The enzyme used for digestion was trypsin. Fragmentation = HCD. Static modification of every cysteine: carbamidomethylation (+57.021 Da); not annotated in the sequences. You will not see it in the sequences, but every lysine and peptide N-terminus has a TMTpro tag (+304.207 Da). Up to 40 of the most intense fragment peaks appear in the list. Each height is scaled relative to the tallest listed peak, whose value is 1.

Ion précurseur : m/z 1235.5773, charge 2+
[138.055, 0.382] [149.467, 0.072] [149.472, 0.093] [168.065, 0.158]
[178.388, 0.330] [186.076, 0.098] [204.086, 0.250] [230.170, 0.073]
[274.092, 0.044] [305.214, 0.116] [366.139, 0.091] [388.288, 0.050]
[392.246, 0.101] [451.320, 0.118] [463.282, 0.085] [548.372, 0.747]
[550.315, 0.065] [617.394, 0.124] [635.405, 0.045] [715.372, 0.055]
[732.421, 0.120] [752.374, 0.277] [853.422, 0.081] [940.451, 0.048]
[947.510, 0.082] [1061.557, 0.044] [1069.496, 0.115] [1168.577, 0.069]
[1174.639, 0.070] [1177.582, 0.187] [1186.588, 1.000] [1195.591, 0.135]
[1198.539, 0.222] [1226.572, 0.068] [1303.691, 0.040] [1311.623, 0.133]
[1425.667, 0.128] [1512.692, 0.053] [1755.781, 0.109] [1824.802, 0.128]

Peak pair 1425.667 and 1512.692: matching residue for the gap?
The observed gap, 87.025, agrees with the residue mass of serine (S), 87.032.

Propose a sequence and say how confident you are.
  SASSDTSEELNSQDS[Phospho]PK | 0.99

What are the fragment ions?
whole tag = 305.214, b1 = 392.246, y1 = 451.320, b2 = 463.282, y2 = 548.372, b3 = 550.315, y3-H3PO4 = 617.394, y3 = 715.372, y4-H3PO4 = 732.421, b5 = 752.374, b6 = 853.422, b7 = 940.451, y6-H3PO4 = 947.510, y7-H3PO4 = 1061.557, b8 = 1069.496, y8-H3PO4 = 1174.639, precursor-H3PO4^2+ = 1186.588, b9 = 1198.539, precursor-H2O^2+ = 1226.572, y9-H3PO4 = 1303.691, b10 = 1311.623, b11 = 1425.667, b12 = 1512.692, b14 = 1755.781, b15-H3PO4 = 1824.802

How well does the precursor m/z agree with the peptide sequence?
Taking 1235.5775 as the calculated m/z, the error equals -0.2 ppm.

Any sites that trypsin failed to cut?
None.

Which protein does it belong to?
Na(+)/H(+) exchange regulatory cofactor NHE-RF1 (Nherf1, P70441), residues 283 to 299.